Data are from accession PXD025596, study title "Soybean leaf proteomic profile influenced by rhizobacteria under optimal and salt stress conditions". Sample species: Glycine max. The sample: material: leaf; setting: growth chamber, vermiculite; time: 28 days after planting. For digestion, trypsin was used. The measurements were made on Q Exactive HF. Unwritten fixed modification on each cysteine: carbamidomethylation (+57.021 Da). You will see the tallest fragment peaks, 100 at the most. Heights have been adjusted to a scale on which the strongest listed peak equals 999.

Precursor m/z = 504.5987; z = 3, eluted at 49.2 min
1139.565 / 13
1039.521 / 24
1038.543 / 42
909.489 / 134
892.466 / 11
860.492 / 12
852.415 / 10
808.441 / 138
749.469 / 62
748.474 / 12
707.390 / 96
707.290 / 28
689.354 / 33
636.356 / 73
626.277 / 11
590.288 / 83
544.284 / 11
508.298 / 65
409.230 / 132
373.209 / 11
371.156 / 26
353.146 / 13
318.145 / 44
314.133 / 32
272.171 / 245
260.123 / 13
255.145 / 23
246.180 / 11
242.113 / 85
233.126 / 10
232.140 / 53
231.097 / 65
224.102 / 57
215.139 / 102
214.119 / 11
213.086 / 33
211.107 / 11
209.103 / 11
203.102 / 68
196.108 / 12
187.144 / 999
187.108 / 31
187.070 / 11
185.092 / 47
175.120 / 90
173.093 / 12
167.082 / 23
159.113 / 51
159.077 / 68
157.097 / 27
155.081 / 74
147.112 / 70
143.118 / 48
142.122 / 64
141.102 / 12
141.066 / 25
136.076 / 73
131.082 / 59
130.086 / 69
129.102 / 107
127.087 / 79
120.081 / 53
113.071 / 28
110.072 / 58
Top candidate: TIGTTETTAQVHPR, 0.99
Modified residues: none
Error: +0.2 ppm
Bonds covered: 10 of 13
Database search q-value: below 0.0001
Source protein: FAD dependent oxidoreductase domain-containing protein (LOC100783972, I1MVS9)
Protein positions: 160-173
Species: Glycine max
Order taken from the database: T1-I2, G3-T4, T5-E6
Fragment matches:
110.072 → imm. H
131.082 → int. GT-28
141.066 → int. GT-18
155.081 → int. TA-18
159.077 → int. GT
173.093 → int. TA
175.120 → y1
185.092 → int. TT-18
187.144 → a2
203.102 → int. TT
213.086 → int. TE-18
215.139 → b2
231.097 → int. TE
242.113 → int. GTT-18
255.145 → y2-17
260.123 → int. GTT
272.171 → y2
373.209 → b4
409.230 → y3
508.298 → y4
636.356 → y5
707.390 → y6
808.441 → y7
892.466 → y8-17
909.489 → y8